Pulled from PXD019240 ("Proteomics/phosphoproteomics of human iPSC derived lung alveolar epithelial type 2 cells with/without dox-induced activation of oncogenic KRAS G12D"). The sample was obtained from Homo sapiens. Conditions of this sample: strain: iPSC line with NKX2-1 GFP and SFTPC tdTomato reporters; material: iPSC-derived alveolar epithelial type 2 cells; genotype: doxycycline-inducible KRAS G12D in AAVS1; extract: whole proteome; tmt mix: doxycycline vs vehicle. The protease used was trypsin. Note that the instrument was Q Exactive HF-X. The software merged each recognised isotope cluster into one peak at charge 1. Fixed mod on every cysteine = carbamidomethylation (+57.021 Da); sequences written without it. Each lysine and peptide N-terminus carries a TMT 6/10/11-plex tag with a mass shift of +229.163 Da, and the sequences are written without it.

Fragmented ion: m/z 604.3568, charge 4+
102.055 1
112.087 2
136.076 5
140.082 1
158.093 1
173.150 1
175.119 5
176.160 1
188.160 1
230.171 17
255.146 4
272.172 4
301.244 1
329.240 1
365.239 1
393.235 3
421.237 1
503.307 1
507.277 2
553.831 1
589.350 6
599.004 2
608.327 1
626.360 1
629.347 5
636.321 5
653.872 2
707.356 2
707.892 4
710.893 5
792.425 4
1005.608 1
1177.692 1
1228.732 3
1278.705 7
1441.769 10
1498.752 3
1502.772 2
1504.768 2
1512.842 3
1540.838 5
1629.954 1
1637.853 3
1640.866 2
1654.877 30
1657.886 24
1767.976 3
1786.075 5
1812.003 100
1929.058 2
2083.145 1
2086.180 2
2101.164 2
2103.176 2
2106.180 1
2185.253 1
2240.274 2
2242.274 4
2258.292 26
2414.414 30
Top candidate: VNADIEKVNQNQAKR
Certainty: 90%
Could also be: none
Formula: C95[13C]12H183N28[15N]3O31
Error: -1.2 ppm
Bonds covered: 5 of 14
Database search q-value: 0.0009
Protein match: Sterol-4-alpha-carboxylate 3-dehydrogenase, decarboxylating (NSDHL, Q15738)
Protein positions: 25-39
Taxon: Homo sapiens
Order not fixed by the main ion series: N2-D4, I5-K7, V8-Q12, A13-K14
Ion assignments:
102.055 1 imm E
112.087 2 imm R-NH3
136.076 5 ?
140.082 1 ?
158.093 1 y1-NH3
173.150 1 ?
175.119 5 y1
176.160 1 ?
188.160 1 ?
230.171 17 cleaved tag
255.146 4 ?
272.172 4 ?
301.244 1 a1
329.240 1 b1
365.239 1 ?
393.235 3 ?
421.237 1 ?
503.307 1 ?
507.277 2 ?
553.831 1 ?
589.350 6 ?
599.004 2 ?
608.327 1 ?
626.360 1 ?
629.347 5 b4
636.321 5 ?
653.872 2 ?
707.356 2 ?
707.892 4 ?
710.893 5 ?
792.425 4 ?
1005.608 1 ?
1177.692 1 ?
1228.732 3 b7
1278.705 7 ?
1441.769 10 ?
1498.752 3 ?
1502.772 2 ?
1504.768 2 ?
1512.842 3 ?
1540.838 5 ?
1629.954 1 ?
1637.853 3 ?
1640.866 2 ?
1654.877 30 ?
1657.886 24 ?
1767.976 3 ?
1786.075 5 y11
1812.003 100 b12
1929.058 2 ?
2083.145 1 ?
2086.180 2 y14
2101.164 2 ?
2103.176 2 ?
2106.180 1 ?
2185.253 1 ?
2240.274 2 ?
2242.274 4 ?
2258.292 26 ?
2414.414 30 parent